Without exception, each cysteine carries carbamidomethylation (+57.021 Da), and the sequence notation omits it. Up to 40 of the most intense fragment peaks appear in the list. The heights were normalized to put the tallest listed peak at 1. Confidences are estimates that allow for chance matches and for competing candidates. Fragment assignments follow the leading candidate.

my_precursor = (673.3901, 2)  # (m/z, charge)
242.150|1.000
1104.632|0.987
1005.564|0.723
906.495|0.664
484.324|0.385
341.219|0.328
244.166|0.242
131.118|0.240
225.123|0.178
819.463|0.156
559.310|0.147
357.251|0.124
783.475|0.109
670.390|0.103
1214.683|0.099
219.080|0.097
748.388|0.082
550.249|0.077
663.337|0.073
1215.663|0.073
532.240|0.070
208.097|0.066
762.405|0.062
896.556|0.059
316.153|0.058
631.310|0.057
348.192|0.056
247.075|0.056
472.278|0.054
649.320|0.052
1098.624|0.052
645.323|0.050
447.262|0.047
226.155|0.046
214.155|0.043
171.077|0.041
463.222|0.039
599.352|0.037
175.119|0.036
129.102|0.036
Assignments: y2 (244.166), y3 (357.251), y4 (472.278), y5 (559.310), y7 (819.463), y8 (906.495), y9 (1005.564), y10 (1104.632), b2 (242.150), b3 (341.219), y1-H2O (129.102), y2-H2O (226.155), y11-H2O (1214.683), y11-NH3 (1215.663), b2-NH3 (225.123), a2 (214.155), int LSD (316.153), int SFL (348.192), int VSFL (447.262), int FLSD (463.222)
Sequence: LQVVSFLSDLPK (confidence 0.99)
Modified residues: none; Formula: C63H104N14O18; Calculated mass: 1344.7653 Da; Precursor error: +0.3 ppm; Backbone bonds with an ion: 8 of 11; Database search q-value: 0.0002; Measured neutral mass: 1344.766 Da

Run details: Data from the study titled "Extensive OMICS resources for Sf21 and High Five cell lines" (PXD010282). Species listed for the study: Spodoptera frugiperda and Trichoplusia ni. Recorded for this sample: strain: High Five; material: cells; extract: tryptic peptides, high pH reversed-phase prefractionated; method: MaxQuant Andromeda peak list, HCD FTMS. The peptides come from proteins digested with trypsin. Multiply charged fragments may be listed at their singly charged m/z, since the data were charge-deconvoluted.